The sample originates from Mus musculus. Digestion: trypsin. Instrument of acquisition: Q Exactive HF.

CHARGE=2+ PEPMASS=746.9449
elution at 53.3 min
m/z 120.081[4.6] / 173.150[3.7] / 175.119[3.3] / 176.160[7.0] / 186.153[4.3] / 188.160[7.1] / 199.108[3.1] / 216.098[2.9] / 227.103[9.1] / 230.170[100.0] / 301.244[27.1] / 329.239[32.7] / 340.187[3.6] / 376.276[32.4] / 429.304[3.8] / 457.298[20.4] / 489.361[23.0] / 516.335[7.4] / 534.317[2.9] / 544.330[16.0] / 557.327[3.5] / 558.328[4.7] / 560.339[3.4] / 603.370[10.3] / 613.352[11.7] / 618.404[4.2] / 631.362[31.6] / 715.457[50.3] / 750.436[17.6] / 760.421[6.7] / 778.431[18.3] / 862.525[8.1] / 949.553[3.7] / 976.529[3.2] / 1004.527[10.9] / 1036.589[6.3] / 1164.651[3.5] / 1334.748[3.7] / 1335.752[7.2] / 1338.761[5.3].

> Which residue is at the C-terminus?
Residue: lysine (K).

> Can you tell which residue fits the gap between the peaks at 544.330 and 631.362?
It works out to 87.032, which fits serine (S) (residue mass 87.032).

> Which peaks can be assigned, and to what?
120.08 Imm-F
199.11 internal PE-CO
216.10 internal QS
227.10 internal PE
230.17 intact tag
301.24 a1
329.24 b1
340.19 internal PEI
376.28 y1
429.30 a2
457.30 b2
489.36 y2
516.34 a3
544.33 b3
603.37 a4
613.35 b4-H2O
618.40 y3
631.36 b4
715.46 y4
750.44 a5
760.42 b5-H2O
778.43 b5
862.53 y5
949.55 y6
976.53 a7
1004.53 b7
1036.59 y7
1164.65 y8

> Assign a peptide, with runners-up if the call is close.
[TMT6plex]-VQSSFPEIK[TMT6plex] - 0.99

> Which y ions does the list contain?
y1, y2, y3, y4, y5, y6, y7 and y8.